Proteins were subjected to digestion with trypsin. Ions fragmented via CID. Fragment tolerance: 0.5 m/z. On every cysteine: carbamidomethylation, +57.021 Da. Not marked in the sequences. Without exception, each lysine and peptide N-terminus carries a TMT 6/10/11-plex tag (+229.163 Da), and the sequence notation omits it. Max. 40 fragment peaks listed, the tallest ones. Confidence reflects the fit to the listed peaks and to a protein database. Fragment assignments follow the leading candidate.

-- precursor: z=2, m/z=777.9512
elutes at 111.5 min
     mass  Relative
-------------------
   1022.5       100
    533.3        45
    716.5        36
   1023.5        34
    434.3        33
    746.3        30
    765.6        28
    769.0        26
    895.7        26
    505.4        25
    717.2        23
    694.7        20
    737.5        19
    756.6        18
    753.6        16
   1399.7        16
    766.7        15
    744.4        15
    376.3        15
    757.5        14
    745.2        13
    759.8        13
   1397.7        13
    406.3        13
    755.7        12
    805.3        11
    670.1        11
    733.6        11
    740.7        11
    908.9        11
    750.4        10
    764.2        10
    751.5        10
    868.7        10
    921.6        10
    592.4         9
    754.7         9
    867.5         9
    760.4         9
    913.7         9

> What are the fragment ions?
y1 at 376.3 | y5 at 868.7 | y7 at 1022.5 | b2 at 434.3 | b3 at 533.3 | a2 at 406.3 | y2 or a3 at 505.4 | precursor-18^2 at 769.0 | y7 13C at 1023.5

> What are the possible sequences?
GFVPGSYLEK
Confidence: very high, 99%

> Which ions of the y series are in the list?
y1, y5 and y7.

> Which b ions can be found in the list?
b2 and b3.

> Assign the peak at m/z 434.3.
Ion: b2. m/z: 434.3. Corresponds to the first 2 residues (GF), charge 1+.

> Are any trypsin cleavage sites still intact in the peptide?
The peptide contains none.